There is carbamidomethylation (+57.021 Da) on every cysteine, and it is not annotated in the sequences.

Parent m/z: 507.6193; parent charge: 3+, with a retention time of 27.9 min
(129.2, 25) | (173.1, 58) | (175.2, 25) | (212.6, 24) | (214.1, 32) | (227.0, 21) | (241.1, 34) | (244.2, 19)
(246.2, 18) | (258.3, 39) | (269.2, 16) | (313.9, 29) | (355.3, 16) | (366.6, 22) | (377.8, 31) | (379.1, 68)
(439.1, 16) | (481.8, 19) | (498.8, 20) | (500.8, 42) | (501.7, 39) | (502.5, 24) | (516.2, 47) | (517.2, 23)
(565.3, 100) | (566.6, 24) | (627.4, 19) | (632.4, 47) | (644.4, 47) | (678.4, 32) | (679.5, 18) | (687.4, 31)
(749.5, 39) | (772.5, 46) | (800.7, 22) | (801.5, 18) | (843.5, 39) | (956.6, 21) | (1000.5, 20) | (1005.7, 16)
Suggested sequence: TRPPILAQQHGFR
Match probability: 99%
Other candidates: nothing close
Monoisotopic mass: 1519.8372 Da
Precursor mass error: -0.7 ppm
Peptide ends: one end was not made by the enzyme
Fragment assignments: 175.2 (y1), 227.0 (b4²⁺), 258.3 (y6³⁺ or b2), 355.3 (b3), 379.1 (y3), 439.1 (b8²⁺), 516.2 (y4), 565.3 (b5), 627.4 (y5-NH3), 632.4 (y11²⁺), 644.4 (y5), 678.4 (b6), 679.5 (b6 isotope), 749.5 (b7), 772.5 (y6), 843.5 (y7), 956.6 (y8), 1005.7 (b9)

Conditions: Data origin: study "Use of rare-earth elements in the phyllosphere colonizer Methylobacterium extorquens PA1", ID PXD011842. Source organism: Methylorubrum extorquens PA1. Conditions of this sample: strain: PA1; material: bacterial cells; setting: in planta (Arabidopsis thaliana phyllosphere). Digestion: trypsin. MS instrument: Orbitrap Fusion | fragmentation: HCD. The fragment scans are low resolution (about ±0.5 m/z).